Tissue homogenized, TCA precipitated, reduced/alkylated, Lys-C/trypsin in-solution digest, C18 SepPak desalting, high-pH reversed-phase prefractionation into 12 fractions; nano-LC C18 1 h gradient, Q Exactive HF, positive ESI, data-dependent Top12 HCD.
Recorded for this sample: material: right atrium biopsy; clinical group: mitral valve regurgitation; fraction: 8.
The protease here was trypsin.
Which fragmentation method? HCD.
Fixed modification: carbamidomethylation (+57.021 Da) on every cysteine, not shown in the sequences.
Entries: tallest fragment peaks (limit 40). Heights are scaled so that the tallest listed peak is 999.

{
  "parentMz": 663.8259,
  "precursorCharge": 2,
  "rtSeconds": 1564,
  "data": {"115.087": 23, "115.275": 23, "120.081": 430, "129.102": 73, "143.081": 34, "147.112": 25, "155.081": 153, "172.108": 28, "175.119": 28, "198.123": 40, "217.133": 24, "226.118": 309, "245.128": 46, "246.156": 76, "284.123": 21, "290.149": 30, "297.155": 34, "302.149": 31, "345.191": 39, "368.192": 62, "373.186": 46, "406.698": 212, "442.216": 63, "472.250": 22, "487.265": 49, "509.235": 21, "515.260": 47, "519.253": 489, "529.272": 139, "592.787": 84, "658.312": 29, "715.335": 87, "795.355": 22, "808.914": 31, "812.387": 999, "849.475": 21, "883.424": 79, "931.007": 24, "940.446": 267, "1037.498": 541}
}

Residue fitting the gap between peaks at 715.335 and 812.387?
The peaks are 97.052 apart, matching proline (P) with residue mass 97.053.

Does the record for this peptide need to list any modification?
The answer is no.

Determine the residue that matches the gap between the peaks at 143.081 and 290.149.
For a gap of 147.068, the match is phenylalanine (F), with residue mass 147.068.

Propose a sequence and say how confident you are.
AAFPGAPGEGPEAR
Certainty: very strong

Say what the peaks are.
- 812.387: y(8)
- 1037.498: y(11)
- 519.253: y(11)^2
- 120.081: imm. F
- 226.118: internal-PGA
- 940.446: y(10)
- 406.698: y(8)^2
- 155.081: internal-PG
- 529.272: y(5)
- 715.335: y(7)
- 592.787: y(12)^2
- 883.424: y(9)
- 246.156: y(2)
- 442.216: y(9)^2
- 487.265: a(6)
- 515.260: b(6)
- 245.128: internal-FP
- 373.186: internal-AFPG
- 143.081: b(2)
- 302.149: internal-FPG
- 290.149: b(3)
- 658.312: y(6)
- 175.119: y(1)
- 217.133: internal-FP-28
- 115.087: a(2)
- 472.250: y(4)
- 795.355: y(8)-17
- 284.123: internal-PGE
- 509.235: internal-PGAPGE

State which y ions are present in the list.
y1, y2, y4, y5, y6, y7, y8, y9, y10, y11 and y12.

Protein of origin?
Microtubule-associated protein tau (MAPT, P10636), residues 325 to 338.

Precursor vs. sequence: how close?
Calculated m/z 663.8255 implies an error of +0.6 ppm.

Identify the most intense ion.
The peak at m/z 812.387 is the ion y(8), which here means the last 8 residues (PGEGPEAR), charge 1+.